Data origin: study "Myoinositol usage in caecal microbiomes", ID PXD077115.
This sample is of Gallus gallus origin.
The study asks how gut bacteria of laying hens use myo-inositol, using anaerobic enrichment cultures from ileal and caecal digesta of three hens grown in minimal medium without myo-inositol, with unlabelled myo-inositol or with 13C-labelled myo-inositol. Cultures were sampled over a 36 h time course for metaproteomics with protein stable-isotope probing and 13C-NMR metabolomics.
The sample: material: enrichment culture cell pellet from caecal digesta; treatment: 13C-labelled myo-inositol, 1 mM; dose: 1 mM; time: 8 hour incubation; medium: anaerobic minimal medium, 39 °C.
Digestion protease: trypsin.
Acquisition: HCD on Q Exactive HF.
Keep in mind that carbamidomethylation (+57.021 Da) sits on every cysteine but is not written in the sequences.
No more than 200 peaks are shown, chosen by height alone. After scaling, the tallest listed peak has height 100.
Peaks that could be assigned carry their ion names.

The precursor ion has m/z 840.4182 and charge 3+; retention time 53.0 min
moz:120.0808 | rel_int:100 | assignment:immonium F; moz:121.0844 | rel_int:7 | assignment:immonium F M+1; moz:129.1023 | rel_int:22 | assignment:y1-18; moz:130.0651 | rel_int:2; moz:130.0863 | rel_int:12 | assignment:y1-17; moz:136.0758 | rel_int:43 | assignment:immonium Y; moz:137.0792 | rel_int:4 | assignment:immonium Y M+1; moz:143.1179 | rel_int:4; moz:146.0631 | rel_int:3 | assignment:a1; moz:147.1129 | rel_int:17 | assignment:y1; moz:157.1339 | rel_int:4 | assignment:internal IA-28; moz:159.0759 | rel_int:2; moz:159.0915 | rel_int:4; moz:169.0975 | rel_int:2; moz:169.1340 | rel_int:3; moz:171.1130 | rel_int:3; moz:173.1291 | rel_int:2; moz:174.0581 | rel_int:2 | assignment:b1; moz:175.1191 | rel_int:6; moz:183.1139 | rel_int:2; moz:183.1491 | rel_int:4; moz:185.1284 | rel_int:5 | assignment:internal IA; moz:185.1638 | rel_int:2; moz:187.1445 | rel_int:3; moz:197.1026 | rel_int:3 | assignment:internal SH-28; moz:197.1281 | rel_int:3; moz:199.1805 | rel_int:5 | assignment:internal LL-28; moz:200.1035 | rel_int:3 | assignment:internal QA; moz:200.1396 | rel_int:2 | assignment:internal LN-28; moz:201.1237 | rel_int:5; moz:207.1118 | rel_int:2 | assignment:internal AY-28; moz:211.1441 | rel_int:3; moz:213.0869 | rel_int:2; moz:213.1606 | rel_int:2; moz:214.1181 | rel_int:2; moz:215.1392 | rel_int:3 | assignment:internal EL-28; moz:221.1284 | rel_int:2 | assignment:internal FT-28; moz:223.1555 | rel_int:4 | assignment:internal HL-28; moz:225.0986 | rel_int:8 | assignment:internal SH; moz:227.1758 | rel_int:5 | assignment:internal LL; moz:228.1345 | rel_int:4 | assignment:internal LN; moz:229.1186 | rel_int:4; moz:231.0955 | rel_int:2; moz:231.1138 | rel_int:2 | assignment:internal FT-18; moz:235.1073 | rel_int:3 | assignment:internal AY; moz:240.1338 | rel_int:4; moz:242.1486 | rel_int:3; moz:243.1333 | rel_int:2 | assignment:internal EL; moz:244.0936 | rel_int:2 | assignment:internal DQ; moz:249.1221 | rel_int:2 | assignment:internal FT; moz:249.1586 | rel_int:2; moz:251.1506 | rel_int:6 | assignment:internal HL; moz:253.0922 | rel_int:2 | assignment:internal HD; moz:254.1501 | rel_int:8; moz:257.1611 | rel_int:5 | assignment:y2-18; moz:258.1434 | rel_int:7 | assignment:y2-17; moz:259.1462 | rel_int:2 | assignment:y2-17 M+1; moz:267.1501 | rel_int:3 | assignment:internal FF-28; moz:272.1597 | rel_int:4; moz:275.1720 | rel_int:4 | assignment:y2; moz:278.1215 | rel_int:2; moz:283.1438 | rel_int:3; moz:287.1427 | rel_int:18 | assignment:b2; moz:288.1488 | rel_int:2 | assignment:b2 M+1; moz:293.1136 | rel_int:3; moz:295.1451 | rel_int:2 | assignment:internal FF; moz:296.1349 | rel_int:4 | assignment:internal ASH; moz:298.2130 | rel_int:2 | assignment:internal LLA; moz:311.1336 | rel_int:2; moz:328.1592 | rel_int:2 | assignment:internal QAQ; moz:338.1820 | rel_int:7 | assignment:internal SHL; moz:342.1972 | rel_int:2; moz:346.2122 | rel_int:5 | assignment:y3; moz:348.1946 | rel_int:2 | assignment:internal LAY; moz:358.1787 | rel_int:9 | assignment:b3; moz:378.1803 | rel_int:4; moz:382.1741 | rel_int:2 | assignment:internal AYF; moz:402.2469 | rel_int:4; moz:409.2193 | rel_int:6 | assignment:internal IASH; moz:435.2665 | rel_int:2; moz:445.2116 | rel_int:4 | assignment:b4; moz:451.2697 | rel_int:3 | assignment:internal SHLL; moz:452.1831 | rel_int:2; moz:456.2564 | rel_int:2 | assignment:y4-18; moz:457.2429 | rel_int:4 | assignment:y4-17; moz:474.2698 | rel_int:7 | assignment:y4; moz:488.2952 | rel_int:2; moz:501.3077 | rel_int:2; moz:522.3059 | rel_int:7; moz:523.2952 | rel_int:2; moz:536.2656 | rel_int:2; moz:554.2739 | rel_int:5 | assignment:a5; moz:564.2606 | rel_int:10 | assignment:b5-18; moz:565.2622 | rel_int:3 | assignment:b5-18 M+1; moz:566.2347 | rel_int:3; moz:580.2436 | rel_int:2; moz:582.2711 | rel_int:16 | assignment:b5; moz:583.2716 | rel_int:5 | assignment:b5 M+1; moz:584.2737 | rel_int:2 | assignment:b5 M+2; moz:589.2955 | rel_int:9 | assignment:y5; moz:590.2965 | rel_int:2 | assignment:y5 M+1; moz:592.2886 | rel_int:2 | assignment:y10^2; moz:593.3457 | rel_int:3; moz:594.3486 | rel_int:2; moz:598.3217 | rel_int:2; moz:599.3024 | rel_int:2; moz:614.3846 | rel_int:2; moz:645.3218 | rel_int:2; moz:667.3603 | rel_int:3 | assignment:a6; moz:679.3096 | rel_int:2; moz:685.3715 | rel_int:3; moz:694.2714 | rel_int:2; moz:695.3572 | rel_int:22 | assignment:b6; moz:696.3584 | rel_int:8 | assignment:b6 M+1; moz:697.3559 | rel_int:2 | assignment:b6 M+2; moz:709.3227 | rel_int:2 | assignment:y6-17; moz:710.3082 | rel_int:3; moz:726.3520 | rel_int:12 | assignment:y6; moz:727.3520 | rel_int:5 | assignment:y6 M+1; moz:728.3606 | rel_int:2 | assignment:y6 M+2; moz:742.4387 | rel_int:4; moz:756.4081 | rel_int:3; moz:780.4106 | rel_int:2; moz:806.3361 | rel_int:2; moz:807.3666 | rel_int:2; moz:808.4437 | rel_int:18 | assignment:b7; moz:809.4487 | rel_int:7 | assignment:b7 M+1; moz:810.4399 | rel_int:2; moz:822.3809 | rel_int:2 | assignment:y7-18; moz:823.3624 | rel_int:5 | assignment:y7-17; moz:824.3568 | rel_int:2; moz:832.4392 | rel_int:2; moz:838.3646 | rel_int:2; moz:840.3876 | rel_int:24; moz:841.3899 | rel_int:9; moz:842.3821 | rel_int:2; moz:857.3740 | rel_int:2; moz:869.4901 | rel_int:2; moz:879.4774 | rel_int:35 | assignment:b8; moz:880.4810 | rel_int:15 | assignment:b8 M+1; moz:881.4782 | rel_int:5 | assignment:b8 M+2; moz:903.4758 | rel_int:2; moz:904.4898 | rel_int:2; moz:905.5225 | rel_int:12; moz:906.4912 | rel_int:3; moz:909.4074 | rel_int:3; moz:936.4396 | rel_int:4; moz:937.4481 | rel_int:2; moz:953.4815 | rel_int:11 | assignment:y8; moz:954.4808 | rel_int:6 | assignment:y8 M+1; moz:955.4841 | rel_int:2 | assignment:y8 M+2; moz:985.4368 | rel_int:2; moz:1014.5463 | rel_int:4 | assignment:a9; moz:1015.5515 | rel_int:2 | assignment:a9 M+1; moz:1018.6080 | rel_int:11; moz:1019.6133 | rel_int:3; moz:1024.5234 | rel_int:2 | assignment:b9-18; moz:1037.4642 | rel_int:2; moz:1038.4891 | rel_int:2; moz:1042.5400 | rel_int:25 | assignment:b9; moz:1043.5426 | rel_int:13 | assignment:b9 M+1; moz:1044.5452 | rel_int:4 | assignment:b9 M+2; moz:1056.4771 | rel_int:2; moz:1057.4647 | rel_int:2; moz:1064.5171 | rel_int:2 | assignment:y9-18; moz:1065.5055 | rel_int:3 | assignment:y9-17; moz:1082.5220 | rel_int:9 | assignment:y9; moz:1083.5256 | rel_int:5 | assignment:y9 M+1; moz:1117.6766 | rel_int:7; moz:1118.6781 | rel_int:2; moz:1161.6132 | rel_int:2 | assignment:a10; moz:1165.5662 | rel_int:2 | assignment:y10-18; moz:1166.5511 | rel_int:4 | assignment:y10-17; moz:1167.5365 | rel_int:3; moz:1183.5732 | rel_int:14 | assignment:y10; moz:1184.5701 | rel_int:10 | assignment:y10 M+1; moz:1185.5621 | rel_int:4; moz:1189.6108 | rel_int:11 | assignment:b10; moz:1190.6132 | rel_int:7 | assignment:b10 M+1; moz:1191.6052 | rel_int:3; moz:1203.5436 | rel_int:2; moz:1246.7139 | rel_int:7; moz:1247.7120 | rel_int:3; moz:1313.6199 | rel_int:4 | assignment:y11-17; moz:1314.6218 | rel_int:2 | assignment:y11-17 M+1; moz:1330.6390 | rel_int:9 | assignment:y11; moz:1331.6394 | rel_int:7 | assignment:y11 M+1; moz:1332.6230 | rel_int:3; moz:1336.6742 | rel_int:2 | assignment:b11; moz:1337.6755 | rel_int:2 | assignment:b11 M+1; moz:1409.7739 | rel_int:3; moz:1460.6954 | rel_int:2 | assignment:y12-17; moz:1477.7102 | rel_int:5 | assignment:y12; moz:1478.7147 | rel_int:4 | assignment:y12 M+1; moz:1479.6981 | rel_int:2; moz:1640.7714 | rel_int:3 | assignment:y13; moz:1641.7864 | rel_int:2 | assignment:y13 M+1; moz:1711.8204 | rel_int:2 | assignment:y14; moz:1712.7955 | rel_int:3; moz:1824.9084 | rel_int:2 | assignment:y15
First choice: (ac)-MIASHLLAYFFTELNHDQAQK
Chance of being right: 0.99
Modified residues: acetylation on the N-terminus | Chemical formula: C115H171N29O33S | Calculated monoisotopic mass: 2518.2315 Da | Precursor mass error: +0.5 ppm | Matched intensity: 71% | Backbone bonds with an ion: 19 of 20 | From protein: Hexokinase-2 (HK2, A0A8V0ZGN4) | Position in protein: 12-32 | Precursor neutral mass: 2518.233 Da
Likely interfering peptide: GTLYEVIYQLVGGLR (2+), giving 159.0759 -> b2; 175.1191 -> y1; 272.1597 -> b3; 402.2469 -> y4; 905.5225 -> y8; 1018.6080 -> y9; 1117.6766 -> y10; 1246.7139 -> y11; 1409.7739 -> y12